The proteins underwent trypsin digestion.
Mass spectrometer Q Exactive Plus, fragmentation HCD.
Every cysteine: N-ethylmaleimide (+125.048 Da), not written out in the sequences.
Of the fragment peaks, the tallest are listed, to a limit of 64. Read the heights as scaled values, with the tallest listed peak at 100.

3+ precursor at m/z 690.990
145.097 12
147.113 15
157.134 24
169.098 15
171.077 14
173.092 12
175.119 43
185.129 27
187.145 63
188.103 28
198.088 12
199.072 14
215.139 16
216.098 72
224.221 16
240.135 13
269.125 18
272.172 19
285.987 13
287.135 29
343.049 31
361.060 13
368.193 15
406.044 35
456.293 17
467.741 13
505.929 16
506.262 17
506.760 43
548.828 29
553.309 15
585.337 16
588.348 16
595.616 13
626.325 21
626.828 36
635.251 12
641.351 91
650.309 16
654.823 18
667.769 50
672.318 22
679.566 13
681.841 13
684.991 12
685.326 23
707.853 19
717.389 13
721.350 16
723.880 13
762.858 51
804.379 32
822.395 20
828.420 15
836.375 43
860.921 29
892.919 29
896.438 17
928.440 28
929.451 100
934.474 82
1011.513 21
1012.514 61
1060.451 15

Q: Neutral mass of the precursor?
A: The neutral mass is 2069.948 Da, from (m/z − 1.00728) × 3.

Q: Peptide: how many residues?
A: Number of residues: 18.

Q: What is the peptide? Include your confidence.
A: NTAIM(ox)SEM(ox)VQPHDEPAIR 99%

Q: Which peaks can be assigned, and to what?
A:
mz,ion
175.119,y1
188.103,a2
198.088,b2-H2O
199.072,b2-NH3
216.098,b2
269.125,b3-H2O
287.135,b3
456.293,y4
467.741,y8^2
585.337,y5
595.616,y15^3
654.823,y11^2
684.991,prec-H2O^3
685.326,prec-H2O^3+i
762.858,y13^2
804.379,y14-CH4SO^2
836.375,y14^2
860.921,y15-CH4SO^2
892.919,y15^2
896.438,y16-CH4SO^2
928.440,y16^2
934.474,y8